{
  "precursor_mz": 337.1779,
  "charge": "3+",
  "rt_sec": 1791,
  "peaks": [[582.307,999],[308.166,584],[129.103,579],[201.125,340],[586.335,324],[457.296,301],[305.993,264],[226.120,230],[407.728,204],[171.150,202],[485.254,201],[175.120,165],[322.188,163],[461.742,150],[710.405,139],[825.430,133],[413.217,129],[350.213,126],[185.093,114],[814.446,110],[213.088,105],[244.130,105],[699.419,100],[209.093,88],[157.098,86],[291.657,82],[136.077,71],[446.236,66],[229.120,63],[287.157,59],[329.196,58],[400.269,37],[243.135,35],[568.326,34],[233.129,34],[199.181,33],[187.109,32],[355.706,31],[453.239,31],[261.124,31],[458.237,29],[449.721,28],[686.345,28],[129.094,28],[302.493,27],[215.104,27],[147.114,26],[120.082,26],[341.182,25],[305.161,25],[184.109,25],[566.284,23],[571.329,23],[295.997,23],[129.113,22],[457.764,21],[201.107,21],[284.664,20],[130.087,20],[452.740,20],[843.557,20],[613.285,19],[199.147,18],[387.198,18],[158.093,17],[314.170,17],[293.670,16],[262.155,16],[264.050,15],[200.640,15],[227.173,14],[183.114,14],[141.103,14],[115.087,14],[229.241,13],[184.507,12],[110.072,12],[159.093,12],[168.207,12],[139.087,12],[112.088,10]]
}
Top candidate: SPDKPYFR
Match probability: 99%
Not ruled out: none in contention
Formula: C47H68N12O13
Monoisotopic mass: 1008.5029 Da
Precursor mass error: +8.9 ppm
Protein's organism: Homo sapiens
Observed mass: 1008.512 Da
Order taken from the database: none
Matched peaks: 175.120 (y(1)) | 322.188 (y(2)) | 485.254 (y(3)) | 582.307 (y(4)) | 291.657 (y(4)^2) | 710.405 (y(5)) | 355.706 (y(5)^2) | 825.430 (y(6)) | 413.217 (y(6)^2) | 461.742 (y(7)^2) | 308.166 (y(7)^3) | 185.093 (b(2)) | 158.093 (y(1)-NH3) | 305.161 (y(2)-NH3) | 452.740 (y(7)-H2O^2) | 453.239 (y(7)-NH3^2) | 157.098 (a(2)) | 341.182 (int(PDK)) | 112.088 (Imm-R-NH3) | 120.082 (Imm-F) | 129.113 (Imm-R) | 136.077 (Imm-Y)

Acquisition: The analysed material came from Homo sapiens. Fragmentation | HCD.